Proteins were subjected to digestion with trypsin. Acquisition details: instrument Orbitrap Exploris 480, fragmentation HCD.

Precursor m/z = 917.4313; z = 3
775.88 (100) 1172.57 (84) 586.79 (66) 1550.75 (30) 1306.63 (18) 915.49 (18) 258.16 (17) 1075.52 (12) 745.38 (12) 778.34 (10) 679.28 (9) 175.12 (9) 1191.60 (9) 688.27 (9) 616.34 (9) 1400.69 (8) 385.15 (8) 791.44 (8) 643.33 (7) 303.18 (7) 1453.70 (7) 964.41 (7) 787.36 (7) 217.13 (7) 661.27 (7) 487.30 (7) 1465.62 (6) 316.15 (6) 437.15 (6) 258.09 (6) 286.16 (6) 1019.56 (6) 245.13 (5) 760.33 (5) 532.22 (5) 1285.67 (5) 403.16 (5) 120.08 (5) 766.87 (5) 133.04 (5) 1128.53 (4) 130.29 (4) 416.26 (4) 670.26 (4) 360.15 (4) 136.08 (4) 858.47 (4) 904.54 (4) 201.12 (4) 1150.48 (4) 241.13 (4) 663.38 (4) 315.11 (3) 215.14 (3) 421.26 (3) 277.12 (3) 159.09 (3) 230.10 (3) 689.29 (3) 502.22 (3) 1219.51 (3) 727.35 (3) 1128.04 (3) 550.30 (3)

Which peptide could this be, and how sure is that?
1. ELC[Carbamidomethyl]FEVGEGESLDLPC[Carbamidomethyl]GLEEAIQR, probability 99%

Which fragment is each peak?
120.08	F immonium
133.04	C(cam) immonium
175.12	y1
201.12	internal SL
215.14	a2
230.10	internal PC[Carbamidomethyl]-CO
258.09	internal PC[Carbamidomethyl]
277.12	internal FE
303.18	y2
315.11	internal PC[Carbamidomethyl]G
316.15	internal SLD
385.15	b3-H2O
403.16	b3
416.26	y3
437.15	internal C[Carbamidomethyl]FE
487.30	y4
586.79	y10++
616.34	y5
643.33	y11++
661.27	b5-H2O
679.28	b5
745.38	y6
760.33	b6-H2O
778.34	b6
858.47	y7
915.49	y8
964.41	b8
1075.52	y9
1150.48	b10
1172.57	y10
1400.69	y12
1465.62	b13

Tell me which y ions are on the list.
y1, y2, y3, y4, y5, y6, y7, y8, y9, y10, y11 and y12.

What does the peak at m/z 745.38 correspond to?
That's y6 at m/z 745.38, in other words the last 6 residues (EEAIQR), charge 1+.

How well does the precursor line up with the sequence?
Since the calculated m/z is 917.4264, the error works out to +5.3 ppm.